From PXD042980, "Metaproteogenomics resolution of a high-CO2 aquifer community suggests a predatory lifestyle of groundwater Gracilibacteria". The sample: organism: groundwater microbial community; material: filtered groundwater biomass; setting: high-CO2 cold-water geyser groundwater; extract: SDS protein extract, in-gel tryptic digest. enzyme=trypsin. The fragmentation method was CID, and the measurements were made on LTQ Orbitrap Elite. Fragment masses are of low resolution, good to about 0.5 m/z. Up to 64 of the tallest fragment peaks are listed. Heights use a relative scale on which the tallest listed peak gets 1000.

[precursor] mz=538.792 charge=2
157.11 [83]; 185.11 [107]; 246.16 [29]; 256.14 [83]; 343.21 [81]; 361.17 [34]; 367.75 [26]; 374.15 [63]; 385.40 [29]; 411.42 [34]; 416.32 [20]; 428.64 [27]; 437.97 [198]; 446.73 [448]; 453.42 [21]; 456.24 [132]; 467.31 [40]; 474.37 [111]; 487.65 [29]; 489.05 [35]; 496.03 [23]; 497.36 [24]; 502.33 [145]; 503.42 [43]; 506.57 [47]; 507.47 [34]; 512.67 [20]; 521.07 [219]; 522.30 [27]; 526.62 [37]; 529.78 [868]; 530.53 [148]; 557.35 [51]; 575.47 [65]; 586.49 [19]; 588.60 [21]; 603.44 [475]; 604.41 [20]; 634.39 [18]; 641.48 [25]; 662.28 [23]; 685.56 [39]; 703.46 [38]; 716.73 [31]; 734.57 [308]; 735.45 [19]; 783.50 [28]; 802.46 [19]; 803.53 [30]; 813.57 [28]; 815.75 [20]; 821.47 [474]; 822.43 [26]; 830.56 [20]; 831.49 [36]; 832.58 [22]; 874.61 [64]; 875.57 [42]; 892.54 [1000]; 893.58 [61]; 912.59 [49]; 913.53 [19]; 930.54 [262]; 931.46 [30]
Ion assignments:
y2	246.16
y3	374.15
y4	502.33
y5	603.44
y6	734.57
y7	821.47
y8	892.54
y8++	446.73
b2	185.11
b3	256.14
b4	343.21
b5	474.37
b6	575.47
b7	703.46
b8	831.49
b9	930.54
y8-H2O	874.61
y8-H2O++	437.97
b5-H2O	456.24
b6-H2O	557.35
b8-H2O	813.57
b9-H2O	912.59
a2	157.11
precursor-H2O++	529.78
y5 13C	604.41
y6 13C	735.45
y7 13C	822.43
b8 13C	832.58
y8 13C	893.58
b9 13C	931.46
Possible peptides:
- AIASMTQQVK	secure, 99%
Monoisotopic mass: 1075.5696 Da | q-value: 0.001 | Precursor neutral mass: 1075.569 Da